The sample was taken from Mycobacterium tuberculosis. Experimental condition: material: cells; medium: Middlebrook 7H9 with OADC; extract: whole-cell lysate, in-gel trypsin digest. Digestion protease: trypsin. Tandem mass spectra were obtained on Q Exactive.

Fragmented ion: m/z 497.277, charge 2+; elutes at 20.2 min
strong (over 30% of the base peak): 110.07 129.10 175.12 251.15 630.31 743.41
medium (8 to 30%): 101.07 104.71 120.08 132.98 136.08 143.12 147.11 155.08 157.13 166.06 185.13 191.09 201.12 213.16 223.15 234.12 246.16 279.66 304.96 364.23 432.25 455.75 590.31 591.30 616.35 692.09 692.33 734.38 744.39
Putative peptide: LHLPSEAAR [secure, 99%]
Modified residues: none; Share of listed intensity explained: 45%; Backbone bonds with an ion: 4 of 8; Protein's organism: Mycobacterium tuberculosis; Order not shown by the fragments: L1-H2, P4-A7
Ion assignments: Imm-H 110.07 | y1 175.12 | a2 223.15 | y2 246.16 | b2 251.15 | b3 364.23 | y6 630.31 | y7 743.41